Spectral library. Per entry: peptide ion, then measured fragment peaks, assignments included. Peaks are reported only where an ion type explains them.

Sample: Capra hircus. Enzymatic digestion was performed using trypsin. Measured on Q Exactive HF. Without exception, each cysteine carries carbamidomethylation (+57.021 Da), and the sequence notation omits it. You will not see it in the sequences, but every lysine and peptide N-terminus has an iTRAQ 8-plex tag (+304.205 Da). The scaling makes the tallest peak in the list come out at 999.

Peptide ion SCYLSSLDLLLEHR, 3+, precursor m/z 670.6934
110.071 315 imm H
136.076 999 imm Y
175.119 632 y1
312.178 373 y2
534.265 227 b2-H2O
552.278 533 b2
554.309 226 y4
667.389 320 y5
715.335 529 b3
780.479 399 y6
828.413 335 b4
895.489 229 y7
Match confidence: confident, 99%

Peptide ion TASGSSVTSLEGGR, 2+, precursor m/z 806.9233
102.055 113 imm E
112.087 157 imm R-NH3
158.093 233 y1-NH3
175.120 463 y1
272.137 150 y3-NH3
289.162 962 y3
400.187 168 y4-H2O
406.256 436 b1
418.207 189 y4
477.291 284 b2
618.320 269 y6
719.369 356 y7
777.401 149 b6-H2O
795.412 273 b6
797.918 191 p-H2O++
818.441 211 y8
894.482 176 b7
905.472 231 y9
992.514 161 y10
1049.527 629 y11
1064.549 198 b9-H2O
1136.552 895 y12
1207.590 999 y13
Match confidence: confident, 99%